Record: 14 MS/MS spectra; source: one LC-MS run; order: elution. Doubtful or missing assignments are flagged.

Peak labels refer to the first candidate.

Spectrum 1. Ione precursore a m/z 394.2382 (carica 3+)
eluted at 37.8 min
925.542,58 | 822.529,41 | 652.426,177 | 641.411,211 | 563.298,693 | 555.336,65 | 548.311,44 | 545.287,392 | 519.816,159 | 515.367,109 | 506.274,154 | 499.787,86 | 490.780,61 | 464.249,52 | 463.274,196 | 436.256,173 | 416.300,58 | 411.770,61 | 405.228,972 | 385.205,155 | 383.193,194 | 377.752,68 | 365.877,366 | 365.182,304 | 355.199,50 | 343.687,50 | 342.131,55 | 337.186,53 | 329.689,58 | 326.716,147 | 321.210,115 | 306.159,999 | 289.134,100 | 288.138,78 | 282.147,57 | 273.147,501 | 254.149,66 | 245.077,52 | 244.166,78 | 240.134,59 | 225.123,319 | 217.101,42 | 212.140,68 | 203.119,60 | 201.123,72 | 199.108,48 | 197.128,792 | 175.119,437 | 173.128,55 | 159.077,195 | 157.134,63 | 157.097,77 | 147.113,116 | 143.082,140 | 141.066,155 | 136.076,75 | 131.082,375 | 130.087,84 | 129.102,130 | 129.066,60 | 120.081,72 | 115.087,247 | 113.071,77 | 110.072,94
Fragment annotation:
147.11 → y1
416.30 → y3
515.37 → y4
652.43 → y5
326.72 → y5++
822.53 → y7
411.77 → y7++
925.54 → y8
463.27 → y8++
519.82 → y9++
555.34 → y10++
143.08 → b2
129.10 → y1-H2O
130.09 → y1-NH3
115.09 → a2
110.07 → imm(H)
Peptide: AALCAVHVIRK
Est. probability: 99%
Chemical formula: C52H93N17O12S; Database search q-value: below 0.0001

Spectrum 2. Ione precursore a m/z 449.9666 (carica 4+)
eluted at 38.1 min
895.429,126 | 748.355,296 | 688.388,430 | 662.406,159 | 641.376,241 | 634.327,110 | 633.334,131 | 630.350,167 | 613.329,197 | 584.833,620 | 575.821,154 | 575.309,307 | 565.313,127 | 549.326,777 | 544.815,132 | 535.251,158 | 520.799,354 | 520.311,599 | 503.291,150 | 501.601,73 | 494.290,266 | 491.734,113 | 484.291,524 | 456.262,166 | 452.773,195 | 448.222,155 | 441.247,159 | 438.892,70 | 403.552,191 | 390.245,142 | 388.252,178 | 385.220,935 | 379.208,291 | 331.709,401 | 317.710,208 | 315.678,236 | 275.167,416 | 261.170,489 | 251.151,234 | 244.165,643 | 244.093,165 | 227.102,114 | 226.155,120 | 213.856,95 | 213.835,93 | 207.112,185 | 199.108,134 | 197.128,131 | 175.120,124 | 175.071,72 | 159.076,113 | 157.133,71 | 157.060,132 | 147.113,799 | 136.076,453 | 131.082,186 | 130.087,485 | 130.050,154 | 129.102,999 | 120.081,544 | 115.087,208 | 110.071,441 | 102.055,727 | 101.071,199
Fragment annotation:
147.11 → y1
390.25 → y3
633.33 → y5
748.36 → y6
895.43 → y7
448.22 → y7++
491.73 → y8++
535.25 → y9++
385.22 → b3
484.29 → b4
613.33 → b5
129.10 → y1-H2O
130.09 → y1-NH3
101.07 → imm(Q)
102.06 → imm(E)
120.08 → imm(F)
Peptide: RLDVEDSSFDQDSRK
Est. probability: 99%
Chemical formula: C73H117N23O30; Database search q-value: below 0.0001

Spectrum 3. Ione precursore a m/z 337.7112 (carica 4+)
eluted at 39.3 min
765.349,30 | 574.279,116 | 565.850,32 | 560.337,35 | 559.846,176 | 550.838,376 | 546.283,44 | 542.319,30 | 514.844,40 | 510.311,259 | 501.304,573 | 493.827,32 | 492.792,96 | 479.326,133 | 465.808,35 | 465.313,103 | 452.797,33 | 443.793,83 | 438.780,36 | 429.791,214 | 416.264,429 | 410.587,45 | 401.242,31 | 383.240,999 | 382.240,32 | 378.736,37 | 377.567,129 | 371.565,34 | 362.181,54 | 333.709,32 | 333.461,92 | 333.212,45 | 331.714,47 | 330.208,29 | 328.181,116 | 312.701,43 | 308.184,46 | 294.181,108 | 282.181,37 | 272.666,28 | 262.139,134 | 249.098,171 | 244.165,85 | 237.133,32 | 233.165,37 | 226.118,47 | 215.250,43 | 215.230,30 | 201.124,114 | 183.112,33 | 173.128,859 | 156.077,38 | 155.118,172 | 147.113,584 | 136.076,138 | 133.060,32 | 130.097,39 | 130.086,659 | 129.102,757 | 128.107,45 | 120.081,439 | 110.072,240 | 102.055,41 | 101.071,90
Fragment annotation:
147.11 → y1
262.14 → y2
383.24 → y9+++
416.26 → y10+++
201.12 → b2
382.24 → b6++
438.78 → b7++
401.24 → b10+++
129.10 → y1-H2O
130.09 → y1-NH3
183.11 → b2-H2O
173.13 → a2
333.21 → p-H2O++++
237.13 → VH internal
110.07 → imm(H)
Peptide: TVHRLRLPLDK
Est. probability: 95%
Chemical formula: C60H106N20O15; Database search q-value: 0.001

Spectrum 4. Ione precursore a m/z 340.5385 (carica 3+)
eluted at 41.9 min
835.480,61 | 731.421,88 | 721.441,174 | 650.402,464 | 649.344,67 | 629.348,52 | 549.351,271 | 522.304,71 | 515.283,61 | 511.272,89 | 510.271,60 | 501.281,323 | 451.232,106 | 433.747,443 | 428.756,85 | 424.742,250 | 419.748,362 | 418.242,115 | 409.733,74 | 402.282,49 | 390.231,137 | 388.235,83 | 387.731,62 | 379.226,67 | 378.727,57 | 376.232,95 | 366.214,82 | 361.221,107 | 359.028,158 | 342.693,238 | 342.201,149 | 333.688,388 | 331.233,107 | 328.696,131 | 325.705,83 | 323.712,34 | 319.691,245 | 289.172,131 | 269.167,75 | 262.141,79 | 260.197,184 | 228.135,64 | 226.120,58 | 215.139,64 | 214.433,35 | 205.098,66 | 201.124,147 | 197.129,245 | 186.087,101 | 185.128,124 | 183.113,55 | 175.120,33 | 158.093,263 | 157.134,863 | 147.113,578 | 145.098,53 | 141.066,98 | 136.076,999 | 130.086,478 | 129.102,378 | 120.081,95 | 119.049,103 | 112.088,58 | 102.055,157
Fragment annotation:
147.11 → y1
402.28 → y3
549.35 → y4
650.40 → y5
325.71 → y5++
721.44 → y6
361.22 → y6++
835.48 → y7
418.24 → y7++
185.13 → b2
129.10 → y1-H2O
130.09 → y1-NH3
409.73 → y7-NH3++
157.13 → a2
112.09 → imm(R-NH3)
120.08 → imm(F)
Peptide: ALNATFRVK
Est. probability: 99%
Chemical formula: C46H78N14O12; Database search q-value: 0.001

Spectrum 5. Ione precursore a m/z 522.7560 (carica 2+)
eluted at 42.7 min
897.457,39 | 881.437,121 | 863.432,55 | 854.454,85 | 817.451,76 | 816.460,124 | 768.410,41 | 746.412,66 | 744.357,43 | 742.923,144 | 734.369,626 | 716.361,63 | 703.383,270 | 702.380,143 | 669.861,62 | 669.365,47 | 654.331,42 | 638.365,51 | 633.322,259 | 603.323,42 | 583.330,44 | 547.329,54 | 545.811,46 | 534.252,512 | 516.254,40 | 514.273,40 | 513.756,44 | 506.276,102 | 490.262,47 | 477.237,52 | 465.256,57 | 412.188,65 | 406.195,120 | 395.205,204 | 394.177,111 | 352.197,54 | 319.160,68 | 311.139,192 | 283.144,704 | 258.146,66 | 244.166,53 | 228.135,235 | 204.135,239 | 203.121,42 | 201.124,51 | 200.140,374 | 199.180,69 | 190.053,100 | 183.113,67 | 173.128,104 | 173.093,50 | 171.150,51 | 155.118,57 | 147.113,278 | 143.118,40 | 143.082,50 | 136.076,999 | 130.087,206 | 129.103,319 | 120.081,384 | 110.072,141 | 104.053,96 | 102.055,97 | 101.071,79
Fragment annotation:
147.11 → y1
204.14 → y2
319.16 → y3
406.20 → y4
534.25 → y6
633.32 → y7
734.37 → y8
881.44 → y9
311.14 → b2
412.19 → b3
129.10 → y1-H2O
130.09 → y1-NH3
716.36 → y8-H2O
863.43 → y9-H2O
394.18 → b3-H2O
283.14 → a2
173.13 → TV-CO internal
183.11 → TV-H2O internal
201.12 → TV internal
228.14 → VGA internal
258.15 → TVG internal
120.08 → imm(F)
136.08 → imm(Y)
Peptide: YFTVGASDGK
Est. probability: 99%
Chemical formula: C47H69N11O16; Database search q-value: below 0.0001

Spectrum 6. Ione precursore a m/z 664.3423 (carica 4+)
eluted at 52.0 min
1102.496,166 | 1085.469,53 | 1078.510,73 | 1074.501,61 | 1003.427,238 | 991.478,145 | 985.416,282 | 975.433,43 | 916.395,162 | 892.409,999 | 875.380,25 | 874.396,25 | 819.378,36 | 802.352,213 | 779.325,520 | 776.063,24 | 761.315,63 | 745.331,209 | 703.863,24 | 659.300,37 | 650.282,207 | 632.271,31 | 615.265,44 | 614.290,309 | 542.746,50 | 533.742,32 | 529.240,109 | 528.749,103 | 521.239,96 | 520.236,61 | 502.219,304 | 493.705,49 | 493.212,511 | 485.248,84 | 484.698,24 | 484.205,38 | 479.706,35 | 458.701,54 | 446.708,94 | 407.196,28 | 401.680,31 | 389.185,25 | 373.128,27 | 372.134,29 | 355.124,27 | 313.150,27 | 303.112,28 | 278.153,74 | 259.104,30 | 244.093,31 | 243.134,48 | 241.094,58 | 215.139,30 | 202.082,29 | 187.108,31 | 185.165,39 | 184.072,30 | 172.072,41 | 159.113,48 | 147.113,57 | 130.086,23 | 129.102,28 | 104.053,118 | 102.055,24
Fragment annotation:
147.11 → y1
703.86 → y13++
776.06 → y25+++
1078.51 → b14
129.10 → y1-H2O
130.09 → y1-NH3
104.05 → imm(M)
Peptide: AVGTPGANAGGAGPGISAMSRGDLSQRAK
Est. probability: 60%
Probable co-eluting peptide: NRDVEMGNSVIEENEMK, charge 3, m/z 665.31; its peaks: y2 278.15, y3 407.20, b4 485.25, y4 521.24, b5 614.29, y5 650.28, b6 745.33, y6 779.33, b7 802.35, y7 892.41, b8 916.40, y8 991.48, b9 1003.43, b10 1102.50

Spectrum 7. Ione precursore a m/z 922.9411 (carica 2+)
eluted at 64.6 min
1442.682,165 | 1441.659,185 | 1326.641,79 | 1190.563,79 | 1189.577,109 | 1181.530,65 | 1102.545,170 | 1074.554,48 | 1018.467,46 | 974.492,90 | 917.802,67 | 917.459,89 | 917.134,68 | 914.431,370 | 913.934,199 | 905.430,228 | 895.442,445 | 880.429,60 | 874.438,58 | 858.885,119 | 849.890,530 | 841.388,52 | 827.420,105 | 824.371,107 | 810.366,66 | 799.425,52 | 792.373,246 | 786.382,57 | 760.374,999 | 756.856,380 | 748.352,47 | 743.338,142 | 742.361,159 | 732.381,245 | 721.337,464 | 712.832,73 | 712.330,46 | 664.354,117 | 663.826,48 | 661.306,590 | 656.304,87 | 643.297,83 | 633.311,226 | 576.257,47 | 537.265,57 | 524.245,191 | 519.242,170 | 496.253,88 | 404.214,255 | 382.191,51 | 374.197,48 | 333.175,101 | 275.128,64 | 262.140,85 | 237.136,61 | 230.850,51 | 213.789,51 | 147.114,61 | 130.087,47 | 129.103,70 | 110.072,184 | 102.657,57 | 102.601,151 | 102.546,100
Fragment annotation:
147.11 → y1
262.14 → y2
333.18 → y3
404.21 → y4
519.24 → y5
656.30 → y6
743.34 → y7
1018.47 → y9
1181.53 → y10
664.35 → b6
827.42 → b7
974.49 → b8
1102.55 → b9
1189.58 → b10
1326.64 → b11
663.83 → b11++
1441.66 → b12
721.34 → b12++
756.86 → b13++
792.37 → b14++
849.89 → b15++
129.10 → y1-H2O
130.09 → y1-NH3
712.33 → b12-H2O++
712.83 → b12-NH3++
748.35 → b13-NH3++
841.39 → b15-NH3++
799.43 → a7
1074.55 → a9
913.93 → p-H2O++
914.43 → p-NH3++
110.07 → imm(H)
Peptide: RGFGFVYFQSHDAADK
Est. probability: 99%
Chemical formula: C85H117N23O24; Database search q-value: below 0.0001

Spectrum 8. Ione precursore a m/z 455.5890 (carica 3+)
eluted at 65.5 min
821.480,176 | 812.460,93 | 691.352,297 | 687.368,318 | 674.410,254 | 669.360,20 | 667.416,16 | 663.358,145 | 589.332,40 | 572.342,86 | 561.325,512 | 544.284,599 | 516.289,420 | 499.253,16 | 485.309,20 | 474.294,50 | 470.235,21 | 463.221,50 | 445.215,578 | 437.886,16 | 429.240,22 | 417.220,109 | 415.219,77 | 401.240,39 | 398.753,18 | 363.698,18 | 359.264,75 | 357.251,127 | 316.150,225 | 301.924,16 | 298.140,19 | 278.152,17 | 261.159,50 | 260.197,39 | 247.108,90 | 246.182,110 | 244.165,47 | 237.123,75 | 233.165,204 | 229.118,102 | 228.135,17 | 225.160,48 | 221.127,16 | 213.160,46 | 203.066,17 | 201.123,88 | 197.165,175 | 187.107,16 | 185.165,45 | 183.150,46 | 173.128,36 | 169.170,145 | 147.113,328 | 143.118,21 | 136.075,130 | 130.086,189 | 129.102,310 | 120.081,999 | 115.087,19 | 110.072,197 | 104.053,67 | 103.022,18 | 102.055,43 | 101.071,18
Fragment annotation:
147.11 → y1
246.18 → y2
359.26 → y3
474.29 → y4
561.33 → y5
674.41 → y6
821.48 → y7
445.22 → b5
544.28 → b6
691.35 → b7
129.10 → y1-H2O
130.09 → y1-NH3
417.22 → a5
516.29 → a6
663.36 → a7
173.13 → IS-CO internal
185.17 → IV-CO internal
201.12 → IS internal
203.07 → SD internal
213.16 → IV internal
229.12 → DI internal
233.17 → FI-CO internal
261.16 → FI internal
298.14 → ISD-H2O internal
316.15 → ISD internal
415.22 → SDIV internal
463.22 → FISD internal
120.08 → imm(F)
Peptide: RSGSGVFISDIVK
Est. probability: 99%
Chemical formula: C60H101N17O19; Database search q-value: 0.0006

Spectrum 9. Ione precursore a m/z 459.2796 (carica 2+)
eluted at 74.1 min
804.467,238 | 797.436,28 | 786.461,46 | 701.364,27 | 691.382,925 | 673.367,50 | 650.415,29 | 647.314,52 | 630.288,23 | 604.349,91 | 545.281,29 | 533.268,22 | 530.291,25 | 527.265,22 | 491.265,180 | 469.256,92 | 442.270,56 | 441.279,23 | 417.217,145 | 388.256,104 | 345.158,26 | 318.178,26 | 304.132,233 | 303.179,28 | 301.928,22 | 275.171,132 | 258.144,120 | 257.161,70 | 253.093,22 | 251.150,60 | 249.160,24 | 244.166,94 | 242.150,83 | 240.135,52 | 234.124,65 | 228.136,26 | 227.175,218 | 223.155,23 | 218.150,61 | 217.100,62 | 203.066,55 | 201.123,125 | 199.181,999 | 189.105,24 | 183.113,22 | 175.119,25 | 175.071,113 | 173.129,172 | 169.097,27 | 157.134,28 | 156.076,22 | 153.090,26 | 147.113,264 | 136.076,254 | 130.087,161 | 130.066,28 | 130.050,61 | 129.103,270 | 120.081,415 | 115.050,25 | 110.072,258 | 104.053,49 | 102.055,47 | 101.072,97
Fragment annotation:
147.11 → y1
275.17 → y2
388.26 → y3
491.27 → y4
604.35 → y5
691.38 → y6
804.47 → y7
227.18 → b2
129.10 → y1-H2O
130.09 → y1-NH3
257.16 → y2-H2O
258.14 → y2-NH3
673.37 → y6-H2O
786.46 → y7-H2O
199.18 → a2
173.13 → LS-CO internal
183.11 → LS-H2O internal
189.11 → LC-CO internal
201.12 → LS internal
217.10 → LC internal
242.15 → LQ internal
304.13 → SLC internal
345.16 → CLQ internal
417.22 → LSLC internal
101.07 → imm(Q)
Peptide: LLSLCLQK
Est. probability: 99%
Chemical formula: C41H76N10O11S; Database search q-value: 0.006

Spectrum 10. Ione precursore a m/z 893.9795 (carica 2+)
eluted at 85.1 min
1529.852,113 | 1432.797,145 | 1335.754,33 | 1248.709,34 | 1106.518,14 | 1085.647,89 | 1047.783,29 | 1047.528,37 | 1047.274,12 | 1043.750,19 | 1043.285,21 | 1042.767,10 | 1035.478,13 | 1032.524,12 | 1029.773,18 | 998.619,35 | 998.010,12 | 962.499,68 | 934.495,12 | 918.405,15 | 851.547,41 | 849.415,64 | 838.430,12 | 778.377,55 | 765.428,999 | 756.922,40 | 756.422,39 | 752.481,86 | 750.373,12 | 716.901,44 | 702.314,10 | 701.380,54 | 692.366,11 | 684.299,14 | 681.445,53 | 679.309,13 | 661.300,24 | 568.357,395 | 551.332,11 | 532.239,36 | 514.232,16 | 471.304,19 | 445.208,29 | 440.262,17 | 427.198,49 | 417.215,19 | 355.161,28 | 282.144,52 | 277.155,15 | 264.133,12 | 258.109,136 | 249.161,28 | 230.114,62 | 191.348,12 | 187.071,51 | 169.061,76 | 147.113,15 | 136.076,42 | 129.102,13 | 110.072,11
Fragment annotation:
147.11 → y1
471.30 → y4
568.36 → y5
681.45 → y6
752.48 → y7
851.55 → y8
998.62 → y9
1085.65 → y10
1248.71 → y11
1335.75 → y12
1432.80 → y13
716.90 → y13++
1529.85 → y14
765.43 → y14++
187.07 → b2
258.11 → b3
355.16 → b4
702.31 → b7
1035.48 → b10
1106.52 → b11
129.10 → y1-H2O
551.33 → y5-NH3
756.42 → y14-H2O++
756.92 → y14-NH3++
169.06 → b2-H2O
684.30 → b7-H2O
918.41 → b9-H2O
230.11 → a3
264.13 → PPS-H2O internal
282.14 → PPS internal
445.21 → PPSY internal
532.24 → PPSYS internal
679.31 → PPSYSF internal
136.08 → imm(Y)
Peptide: (ac)-SGAPPSYSFVALPPRAK
Est. probability: 99%
Chemical formula: C83H127N21O23; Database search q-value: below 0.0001

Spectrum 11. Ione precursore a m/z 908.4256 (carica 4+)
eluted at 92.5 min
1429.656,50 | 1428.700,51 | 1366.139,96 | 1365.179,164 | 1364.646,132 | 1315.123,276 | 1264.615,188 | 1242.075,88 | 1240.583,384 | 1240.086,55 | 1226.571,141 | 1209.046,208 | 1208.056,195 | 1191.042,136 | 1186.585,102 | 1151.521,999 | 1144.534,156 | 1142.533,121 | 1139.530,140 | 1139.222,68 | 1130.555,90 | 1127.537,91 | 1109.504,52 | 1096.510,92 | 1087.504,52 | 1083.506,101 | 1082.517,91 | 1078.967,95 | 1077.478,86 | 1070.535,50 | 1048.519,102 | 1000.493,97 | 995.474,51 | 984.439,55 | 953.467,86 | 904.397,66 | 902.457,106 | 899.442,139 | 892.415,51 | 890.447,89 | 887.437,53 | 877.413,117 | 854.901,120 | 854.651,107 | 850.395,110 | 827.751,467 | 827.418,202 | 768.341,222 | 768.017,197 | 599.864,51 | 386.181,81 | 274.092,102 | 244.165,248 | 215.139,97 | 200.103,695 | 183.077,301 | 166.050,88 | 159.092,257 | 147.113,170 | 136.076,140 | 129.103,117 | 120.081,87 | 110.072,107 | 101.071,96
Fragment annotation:
147.11 → y1
1151.52 → y18++
768.02 → y18+++
1208.06 → y19++
1264.62 → y20++
1315.12 → y21++
1364.65 → y22++
1428.70 → y23++
1082.52 → y27+++
1144.53 → y28+++
200.10 → b2
386.18 → b3
129.10 → y1-H2O
183.08 → b2-NH3
984.44 → b9-H2O
215.14 → TL internal
101.07 → imm(Q)
110.07 → imm(H)
136.08 → imm(Y)
159.09 → imm(W)
Peptide: AQWGSNMQVTLIPTHDSEVMREWYQETHEK
Est. probability: 90%
Chemical formula: C158H236N44O51S2; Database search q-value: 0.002

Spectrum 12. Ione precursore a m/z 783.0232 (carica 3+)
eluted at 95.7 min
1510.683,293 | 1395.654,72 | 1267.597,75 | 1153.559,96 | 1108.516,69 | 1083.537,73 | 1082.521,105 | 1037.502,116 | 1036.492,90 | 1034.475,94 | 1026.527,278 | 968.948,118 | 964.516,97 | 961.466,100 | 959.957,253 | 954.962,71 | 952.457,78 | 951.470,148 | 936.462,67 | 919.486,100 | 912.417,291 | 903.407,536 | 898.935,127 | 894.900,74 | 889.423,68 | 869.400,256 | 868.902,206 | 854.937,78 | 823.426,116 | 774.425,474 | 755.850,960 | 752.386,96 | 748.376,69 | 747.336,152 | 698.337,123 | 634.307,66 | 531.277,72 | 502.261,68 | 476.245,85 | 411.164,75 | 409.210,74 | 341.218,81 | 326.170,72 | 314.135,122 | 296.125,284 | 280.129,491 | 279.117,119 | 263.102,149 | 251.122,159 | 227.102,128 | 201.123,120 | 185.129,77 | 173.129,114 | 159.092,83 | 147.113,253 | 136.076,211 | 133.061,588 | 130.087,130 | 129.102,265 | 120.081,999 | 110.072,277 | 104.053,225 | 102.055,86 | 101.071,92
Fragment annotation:
133.06 → y1
280.13 → y2
411.16 → y3
752.39 → b6
823.43 → b7
951.47 → b8
476.25 → b8++
1082.52 → b9
1153.56 → b10
1267.60 → b11
634.31 → b11++
1395.65 → b12
698.34 → b12++
1510.68 → b13
755.85 → b13++
868.90 → b15++
912.42 → b16++
968.95 → b17++
1034.48 → b18++
263.10 → y2-NH3
747.34 → b13-NH3++
903.41 → b16-H2O++
959.96 → b17-H2O++
173.13 → SI-CO internal
201.12 → SI internal
227.10 → PE internal
251.12 → MF-CO internal
279.12 → MF internal
296.13 → PES-H2O internal
314.14 → PES internal
101.07 → imm(Q)
102.06 → imm(E)
104.05 → imm(M)
110.07 → imm(H)
120.08 → imm(F)
869.40 → b15++ 13C
Peptide: DVLRHMAQMANQDPESIMFN
Est. probability: 90%
Chemical formula: C98H155N29O32S3; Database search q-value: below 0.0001

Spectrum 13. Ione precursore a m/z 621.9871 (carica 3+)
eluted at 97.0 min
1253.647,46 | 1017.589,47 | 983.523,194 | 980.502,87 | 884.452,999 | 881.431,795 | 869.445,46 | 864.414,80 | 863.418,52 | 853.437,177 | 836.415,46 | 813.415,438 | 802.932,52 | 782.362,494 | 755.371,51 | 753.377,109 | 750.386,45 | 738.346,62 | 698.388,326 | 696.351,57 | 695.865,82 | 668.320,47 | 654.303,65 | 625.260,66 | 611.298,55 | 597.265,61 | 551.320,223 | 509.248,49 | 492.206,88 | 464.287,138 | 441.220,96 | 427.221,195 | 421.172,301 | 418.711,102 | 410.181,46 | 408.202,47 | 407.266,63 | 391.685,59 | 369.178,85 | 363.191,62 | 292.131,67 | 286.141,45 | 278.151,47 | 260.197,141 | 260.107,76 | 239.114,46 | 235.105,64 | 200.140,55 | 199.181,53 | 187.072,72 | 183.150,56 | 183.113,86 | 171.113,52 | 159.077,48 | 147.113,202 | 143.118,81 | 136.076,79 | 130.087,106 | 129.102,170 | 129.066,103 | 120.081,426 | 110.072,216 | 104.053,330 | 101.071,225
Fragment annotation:
147.11 → y1
260.20 → y2
407.27 → y3
464.29 → y4
551.32 → y5
698.39 → y6
813.42 → y7
884.45 → y8
983.52 → y9
1253.65 → y12
695.87 → y13++
802.93 → y15++
129.07 → b2
260.11 → b3
611.30 → b6
668.32 → b7
782.36 → b8
391.69 → b8++
881.43 → b9
441.22 → b9++
980.50 → b10
129.10 → y1-H2O
130.09 → y1-NH3
863.42 → b9-H2O
101.07 → a2
853.44 → a9
143.12 → VA-CO internal
159.08 → AD-CO internal
171.11 → VA internal
187.07 → AD internal
239.11 → TH internal
286.14 → VAD internal
292.13 → FSG internal
408.20 → HGNV internal
410.18 → THGN internal
421.17 → ADFS internal
104.05 → imm(M)
110.07 → imm(H)
120.08 → imm(F)
Peptide: GAMLTHGNVVADFSGFLK
Est. probability: 99%
Chemical formula: C84H130N22O24S; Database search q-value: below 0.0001

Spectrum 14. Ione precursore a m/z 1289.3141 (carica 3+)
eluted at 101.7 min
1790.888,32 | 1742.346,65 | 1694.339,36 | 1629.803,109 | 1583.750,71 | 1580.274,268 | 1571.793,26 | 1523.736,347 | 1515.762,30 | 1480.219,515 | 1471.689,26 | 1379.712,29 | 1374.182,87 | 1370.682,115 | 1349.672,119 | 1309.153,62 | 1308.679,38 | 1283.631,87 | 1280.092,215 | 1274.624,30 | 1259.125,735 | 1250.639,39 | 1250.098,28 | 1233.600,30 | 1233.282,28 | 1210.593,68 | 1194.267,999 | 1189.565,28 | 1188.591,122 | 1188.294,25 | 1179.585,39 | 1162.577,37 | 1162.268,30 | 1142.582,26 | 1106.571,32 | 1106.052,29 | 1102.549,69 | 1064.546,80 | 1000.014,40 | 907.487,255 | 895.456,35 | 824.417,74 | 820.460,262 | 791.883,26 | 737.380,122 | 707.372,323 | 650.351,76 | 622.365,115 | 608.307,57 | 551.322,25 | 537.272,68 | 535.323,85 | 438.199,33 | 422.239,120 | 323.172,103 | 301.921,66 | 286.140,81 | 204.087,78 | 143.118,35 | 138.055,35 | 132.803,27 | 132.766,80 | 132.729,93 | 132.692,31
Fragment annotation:
551.32 → y5
737.38 → y7
824.42 → y8
895.46 → y9
1283.63 → y13
1370.68 → y14
791.88 → y16++
1210.59 → y24++
1259.13 → y25++
1308.68 → y26++
1374.18 → y27++
1480.22 → y29++
1523.74 → y30++
1580.27 → y31++
1629.80 → y32++
1742.35 → y34++
1790.89 → y35++
1194.27 → y35+++
286.14 → b3
608.31 → b6
707.37 → b7
820.46 → b8
907.49 → b9
1349.67 → b13
1142.58 → b22++
1179.59 → y12-NH3
1250.10 → y25-H2O++
1471.69 → y29-NH3++
1571.79 → y31-NH3++
1102.55 → b11-NH3
1233.60 → b12-NH3
143.12 → a2
323.17 → PPQ internal
422.24 → PPQV internal
438.20 → DPPQ internal
535.32 → PPQVL internal
Peptide: GIDPPQVLSPDMVPPSERGTPIPDSSSTLASGEFTGVK
Est. probability: 90%
Chemical formula: C168H269N43O59S; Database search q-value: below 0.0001

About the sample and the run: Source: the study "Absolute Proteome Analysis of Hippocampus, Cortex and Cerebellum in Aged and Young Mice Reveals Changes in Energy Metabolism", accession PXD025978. The material is from Mus musculus. Label-free total protein approach proteomics comparing young (1 month) and aged (22 month) mouse brains. Hippocampus, frontal cortex and cerebellum from five animals per age group were analysed to assess age-related changes in energy metabolism and neurotransmission proteins. Conditions of this sample: strain: C57BL/10J; extract: SDS lysate, MED FASP LysC and trypsin digest. The sample was digested using trypsin. Spectra were acquired by HCD fragmentation; the instrument was Q Exactive HF.